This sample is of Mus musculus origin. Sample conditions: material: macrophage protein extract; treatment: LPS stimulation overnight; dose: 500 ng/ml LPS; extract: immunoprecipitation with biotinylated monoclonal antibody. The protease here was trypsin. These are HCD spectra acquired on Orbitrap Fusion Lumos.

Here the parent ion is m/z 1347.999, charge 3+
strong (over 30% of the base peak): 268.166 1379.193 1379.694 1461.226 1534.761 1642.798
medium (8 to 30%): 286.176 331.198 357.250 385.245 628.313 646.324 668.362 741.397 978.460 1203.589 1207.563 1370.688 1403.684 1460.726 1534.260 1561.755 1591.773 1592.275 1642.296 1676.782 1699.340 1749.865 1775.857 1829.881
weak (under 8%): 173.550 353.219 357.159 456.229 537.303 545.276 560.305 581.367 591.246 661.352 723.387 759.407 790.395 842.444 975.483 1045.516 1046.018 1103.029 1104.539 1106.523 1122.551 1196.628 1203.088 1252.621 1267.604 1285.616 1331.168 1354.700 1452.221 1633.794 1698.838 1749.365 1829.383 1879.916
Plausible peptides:
- ATLVC(+57.02)TITDFYPGVVTVDWKVDGTPVTQGMETTQPSK [high, 99%]
Mods: carbamidomethylation on C5 | Molecular formula: C179H281N43O59S2 | Theoretical neutral mass: 4040.9751 Da | Intensity explained: 90% | Bond coverage: 24 of 36
Assigned peaks: 331.198 is y3+, 560.305 is y5+, 661.352 is y6+, 790.395 is y7+, 978.460 is y9+, 1106.523 is y10+, 1207.563 is y11+, 1403.684 is y13+, 1561.755 is y15+, 1676.782 is y16+, 1775.857 is y17+, 1045.516 is y19++, 1103.029 is y20++, 1203.088 is y22++, 1252.621 is y23++, 1379.193 is y26++, 1460.726 is y27++, 1534.260 is y28++, 1591.773 is y29++, 1642.296 is y30++, 1698.838 is y31++, 1749.365 is y32++, 1829.383 is y33++, 286.176 is b3+, 385.245 is b4+, 545.276 is b5+, 646.324 is b6+, 759.407 is b7+, 975.483 is b9+, 1122.551 is b10+, 1285.616 is b11+, 1370.688 is y26-NH3++, 1452.221 is y27-NH3++, 1633.794 is y30-NH3++, 268.166 is b3-H2O+, 628.313 is b6-H2O+, 741.397 is b7-H2O+, 842.444 is b8-H2O+, 1104.539 is b10-H2O+, 1267.604 is b11-H2O+, 357.250 is a4+, 353.219 is internal-PGVV, 1046.018 is y19++ isotope, 1203.589 is y22++ isotope, 1379.694 is y26++ isotope, 1461.226 is y27++ isotope, 1534.761 is y28++ isotope, 1592.275 is y29++ isotope, 1642.798 is y30++ isotope, 1699.340 is y31++ isotope, 1749.865 is y32++ isotope